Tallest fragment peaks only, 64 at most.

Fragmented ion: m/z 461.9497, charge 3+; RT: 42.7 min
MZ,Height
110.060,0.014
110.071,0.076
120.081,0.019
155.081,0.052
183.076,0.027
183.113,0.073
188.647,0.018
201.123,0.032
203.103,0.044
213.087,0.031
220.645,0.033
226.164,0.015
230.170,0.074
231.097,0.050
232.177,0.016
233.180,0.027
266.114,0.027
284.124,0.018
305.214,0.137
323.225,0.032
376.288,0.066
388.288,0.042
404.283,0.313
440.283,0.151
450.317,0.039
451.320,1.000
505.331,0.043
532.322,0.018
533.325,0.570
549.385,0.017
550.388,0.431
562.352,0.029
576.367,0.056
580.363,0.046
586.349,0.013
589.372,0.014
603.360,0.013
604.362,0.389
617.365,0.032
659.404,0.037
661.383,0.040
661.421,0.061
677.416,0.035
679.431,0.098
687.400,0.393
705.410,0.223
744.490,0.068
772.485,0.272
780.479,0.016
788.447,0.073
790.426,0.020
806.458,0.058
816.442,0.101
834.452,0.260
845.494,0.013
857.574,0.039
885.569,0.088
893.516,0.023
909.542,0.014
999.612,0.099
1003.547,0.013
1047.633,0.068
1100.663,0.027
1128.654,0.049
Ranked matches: {"[TMTpro]-VEATEVK[TMTpro]": "confident"}
Mods: a TMTpro tag on the N-terminus and a TMTpro tag on K7 | Theoretical neutral mass: 1382.8266 Da | Precursor error: +0.5 ppm | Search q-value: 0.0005 | Species: Rattus norvegicus | Neutral mass: 1382.827 Da
Marked peaks:
  451.32 y1
  533.33 b2
  550.39 y2
  687.40 b4-H2O
  604.36 b3
  404.28 b1
  834.45 b5
  705.41 b4
  305.21 tag ion
  816.44 b5-H2O
  679.43 y3
  376.29 a1
  661.42 y3-H2O
  806.46 a5
  576.37 a3
  231.10 internal-TE
  203.10 internal-TE-CO
  505.33 a2
  677.42 a4
  213.09 internal-TE-H2O
  780.48 y4
  226.16 y1^2
  586.35 b3-H2O

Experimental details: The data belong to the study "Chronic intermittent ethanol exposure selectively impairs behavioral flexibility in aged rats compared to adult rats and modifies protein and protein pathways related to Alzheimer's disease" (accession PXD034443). In terms of species, the sample is from Rattus norvegicus. Sample details: material: hippocampus; time: young adult (8 weeks old at start); tmt mix: ethanol gavage and water gavage rats; fraction: 20. Digestion was done with trypsin. Which instrument? Q Exactive HF.